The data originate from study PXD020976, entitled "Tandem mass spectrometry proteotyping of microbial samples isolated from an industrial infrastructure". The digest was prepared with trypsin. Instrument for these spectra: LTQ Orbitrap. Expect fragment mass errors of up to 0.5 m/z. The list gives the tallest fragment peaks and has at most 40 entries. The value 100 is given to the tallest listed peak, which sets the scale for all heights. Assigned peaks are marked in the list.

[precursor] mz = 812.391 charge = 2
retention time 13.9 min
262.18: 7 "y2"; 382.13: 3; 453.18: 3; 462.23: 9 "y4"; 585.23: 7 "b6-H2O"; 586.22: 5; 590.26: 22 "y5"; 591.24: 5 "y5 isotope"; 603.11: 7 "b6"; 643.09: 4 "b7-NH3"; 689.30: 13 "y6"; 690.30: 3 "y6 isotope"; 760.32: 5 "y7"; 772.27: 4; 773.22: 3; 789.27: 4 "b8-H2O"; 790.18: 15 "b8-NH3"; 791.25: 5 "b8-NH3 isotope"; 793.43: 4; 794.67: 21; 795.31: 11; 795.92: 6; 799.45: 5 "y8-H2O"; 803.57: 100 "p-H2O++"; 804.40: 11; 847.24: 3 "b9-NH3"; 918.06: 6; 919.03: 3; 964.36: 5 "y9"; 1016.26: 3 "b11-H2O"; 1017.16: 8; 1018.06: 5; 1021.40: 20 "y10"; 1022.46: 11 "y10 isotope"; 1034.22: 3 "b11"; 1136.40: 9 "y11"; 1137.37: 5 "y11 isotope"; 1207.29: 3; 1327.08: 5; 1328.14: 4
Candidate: QSNSADGFGAVQTVSR (firm, 99%)
Mods: none | Elemental formula: C66H106N22O26 | Intensity explained: 72% | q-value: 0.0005